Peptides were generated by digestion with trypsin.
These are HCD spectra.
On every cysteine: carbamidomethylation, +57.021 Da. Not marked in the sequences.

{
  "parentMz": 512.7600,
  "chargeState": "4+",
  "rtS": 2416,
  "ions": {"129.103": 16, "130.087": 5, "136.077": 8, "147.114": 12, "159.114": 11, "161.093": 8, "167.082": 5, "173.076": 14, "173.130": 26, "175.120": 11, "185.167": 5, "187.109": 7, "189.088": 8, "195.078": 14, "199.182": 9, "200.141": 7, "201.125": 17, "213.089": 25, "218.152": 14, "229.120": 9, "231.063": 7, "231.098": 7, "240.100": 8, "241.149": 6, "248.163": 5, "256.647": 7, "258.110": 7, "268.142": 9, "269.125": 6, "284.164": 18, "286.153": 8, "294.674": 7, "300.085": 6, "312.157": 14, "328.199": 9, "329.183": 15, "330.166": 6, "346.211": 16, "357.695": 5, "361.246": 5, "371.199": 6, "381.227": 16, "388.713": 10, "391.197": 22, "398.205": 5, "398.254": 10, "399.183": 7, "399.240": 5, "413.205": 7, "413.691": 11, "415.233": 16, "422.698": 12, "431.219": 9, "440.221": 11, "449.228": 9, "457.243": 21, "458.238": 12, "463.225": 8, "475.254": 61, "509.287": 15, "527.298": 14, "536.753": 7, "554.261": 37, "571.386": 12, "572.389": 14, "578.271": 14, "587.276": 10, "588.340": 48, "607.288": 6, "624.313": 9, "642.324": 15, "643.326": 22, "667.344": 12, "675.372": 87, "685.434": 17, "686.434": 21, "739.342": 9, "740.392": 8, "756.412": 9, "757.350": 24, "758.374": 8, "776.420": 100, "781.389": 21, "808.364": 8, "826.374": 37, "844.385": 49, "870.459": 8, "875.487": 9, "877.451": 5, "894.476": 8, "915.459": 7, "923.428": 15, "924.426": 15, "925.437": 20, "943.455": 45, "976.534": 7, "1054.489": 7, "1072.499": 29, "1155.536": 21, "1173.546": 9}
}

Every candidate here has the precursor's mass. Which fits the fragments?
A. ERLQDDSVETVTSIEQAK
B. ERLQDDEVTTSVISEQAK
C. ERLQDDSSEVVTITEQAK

The answer is A. Matches (b and y ions) = 23 for A, 10 for B and 11 for C.

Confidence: very high, 99%
Assigned peaks: 129.103 [y1-H2O], 130.087 [y1-NH3], 147.114 [y1], 159.114 [internal SV-CO], 161.093 [internal TS-CO], 187.109 [internal SV], 189.088 [internal TS], 200.141 [y2-H2O], 201.125 [y2-NH3], 213.089 [internal ET-H2O], 218.152 [y2], 229.120 [internal VE], 231.063 [internal DD], 231.098 [internal ET], 240.100 [internal EQ-H2O], 258.110 [internal EQ], 268.142 [b2-H2O], 269.125 [b2-NH3], 286.153 [b2], 294.674 [y5^2+], 312.157 [internal VET-H2O], 328.199 [y3-H2O], 329.183 [y3-NH3], 330.166 [internal VET], 346.211 [y3], 381.227 [b3-H2O], 388.713 [y7^2+], 398.254 [internal RLQ], 399.240 [b3], 413.205 [y15^4+], 413.691 [b7-H2O^2+], 422.698 [b7^2+], 431.219 [internal ETVT], 457.243 [y4-H2O], 463.225 [b8-H2O^2+], 475.254 [y4], 509.287 [b4-H2O], 527.298 [b4], 536.753 [b9^2+], 578.271 [b10-H2O^2+], 587.276 [b10^2+], 588.340 [y5], 624.313 [b5-H2O], 642.324 [b5], 675.372 [y6], 739.342 [b6-H2O], 757.350 [b6], 776.420 [y7], 826.374 [b7-H2O], 844.385 [b7], 875.487 [y8], 915.459 [a8], 925.437 [b8-H2O], 943.455 [b8], 976.534 [y9], 1054.489 [b9-H2O], 1072.499 [b9], 1155.536 [b10-H2O], 1173.546 [b10]